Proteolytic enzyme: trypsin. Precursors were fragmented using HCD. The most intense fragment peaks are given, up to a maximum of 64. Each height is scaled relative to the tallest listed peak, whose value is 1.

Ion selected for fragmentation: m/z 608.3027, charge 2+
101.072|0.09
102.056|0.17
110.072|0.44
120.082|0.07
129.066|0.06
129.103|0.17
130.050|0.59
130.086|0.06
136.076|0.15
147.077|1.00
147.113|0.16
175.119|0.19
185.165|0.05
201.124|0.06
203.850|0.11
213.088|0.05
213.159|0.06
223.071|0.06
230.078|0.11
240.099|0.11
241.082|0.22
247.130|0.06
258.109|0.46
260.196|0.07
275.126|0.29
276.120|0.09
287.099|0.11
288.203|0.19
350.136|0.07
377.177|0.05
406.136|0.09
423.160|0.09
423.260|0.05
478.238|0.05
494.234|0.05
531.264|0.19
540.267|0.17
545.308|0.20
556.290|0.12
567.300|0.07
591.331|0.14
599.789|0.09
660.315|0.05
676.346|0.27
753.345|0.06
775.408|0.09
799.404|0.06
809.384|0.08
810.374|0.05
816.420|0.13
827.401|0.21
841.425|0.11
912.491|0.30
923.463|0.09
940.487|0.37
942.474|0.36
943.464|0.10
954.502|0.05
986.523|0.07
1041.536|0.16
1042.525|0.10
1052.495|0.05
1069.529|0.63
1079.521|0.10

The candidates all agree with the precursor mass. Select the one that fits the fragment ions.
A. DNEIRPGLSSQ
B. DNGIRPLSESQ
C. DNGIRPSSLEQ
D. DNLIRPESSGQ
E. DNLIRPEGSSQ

C, that is, DNGIRPSSLEQ. In terms of matched b and y ions, the counts are 4 for A, 8 for B, 11 for C, 4 for D and 4 for E.

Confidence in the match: very high
Assignments:
mz,ion
147.08,y(1)
1069.53,b(10)
130.05,y(1)-NH3
258.11,y(2)-H2O
940.49,b(9)
912.49,a(9)
827.40,b(8)
102.06,imm E
1041.54,a(10)
816.42,y(7)
556.29,b(5)
230.08,b(2)
287.10,b(3)
101.07,imm Q
599.79,prec-NH3++
923.46,b(9)-NH3
276.12,y(2)
809.38,b(8)-H2O
986.52,y(9)
201.12,int SL
129.07,y(1)-H2O
799.40,a(8)
810.37,b(8)-NH3
660.32,y(6)
1052.50,b(10)-NH3